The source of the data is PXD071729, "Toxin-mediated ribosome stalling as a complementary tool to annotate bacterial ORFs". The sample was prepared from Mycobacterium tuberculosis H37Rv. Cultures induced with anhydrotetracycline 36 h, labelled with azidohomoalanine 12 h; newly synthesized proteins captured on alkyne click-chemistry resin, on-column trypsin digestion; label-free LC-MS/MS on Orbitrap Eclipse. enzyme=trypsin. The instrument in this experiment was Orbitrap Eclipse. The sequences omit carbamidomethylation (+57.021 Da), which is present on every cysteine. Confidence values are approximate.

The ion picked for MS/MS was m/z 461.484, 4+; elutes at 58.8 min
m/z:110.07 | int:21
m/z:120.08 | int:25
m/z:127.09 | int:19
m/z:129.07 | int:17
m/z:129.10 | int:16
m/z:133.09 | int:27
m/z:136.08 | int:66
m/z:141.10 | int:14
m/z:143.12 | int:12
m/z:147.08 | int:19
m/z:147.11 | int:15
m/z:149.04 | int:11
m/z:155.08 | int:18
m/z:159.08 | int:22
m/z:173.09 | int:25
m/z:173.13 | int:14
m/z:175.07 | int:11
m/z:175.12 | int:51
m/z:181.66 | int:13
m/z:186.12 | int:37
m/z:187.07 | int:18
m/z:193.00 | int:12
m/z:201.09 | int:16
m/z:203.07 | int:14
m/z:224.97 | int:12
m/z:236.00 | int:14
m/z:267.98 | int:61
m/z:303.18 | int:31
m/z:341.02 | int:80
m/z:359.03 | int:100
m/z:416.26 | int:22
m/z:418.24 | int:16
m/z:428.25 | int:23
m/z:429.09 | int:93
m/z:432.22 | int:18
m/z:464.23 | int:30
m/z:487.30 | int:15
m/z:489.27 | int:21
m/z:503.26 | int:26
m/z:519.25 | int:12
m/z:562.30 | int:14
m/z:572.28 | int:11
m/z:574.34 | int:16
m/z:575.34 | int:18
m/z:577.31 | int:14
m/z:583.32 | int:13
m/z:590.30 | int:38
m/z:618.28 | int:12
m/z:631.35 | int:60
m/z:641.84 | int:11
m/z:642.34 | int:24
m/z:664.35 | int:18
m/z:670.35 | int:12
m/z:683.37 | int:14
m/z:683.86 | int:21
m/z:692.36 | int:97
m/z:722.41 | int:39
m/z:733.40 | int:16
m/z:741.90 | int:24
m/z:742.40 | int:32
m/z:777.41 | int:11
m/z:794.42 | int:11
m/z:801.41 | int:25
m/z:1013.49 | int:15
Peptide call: SSDAVTLRPDHSLGMTR
Match probability: 0.99
Molecular formula: C75H127N25O27S
Backbone bonds with an ion: 11 of 16
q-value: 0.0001
Protein: peptide-methionine (R)-S-oxide reductase (msrB, I6YA00)
Protein positions: 77-93
Protein's organism: Mycobacterium tuberculosis
Matched peaks: {"110.07": "immonium H", "147.08": "a2", "175.07": "b2", "175.12": "y1", "464.23": "y4", "577.31": "y5", "590.30": "b11++", "641.84": "y11++", "664.35": "y6", "683.37": "y12-H2O++", "683.86": "y12-NH3++", "692.36": "y12++", "741.90": "y13++", "742.40": "y13++ isotope", "777.41": "y14++", "801.41": "y7", "1013.49": "y9"}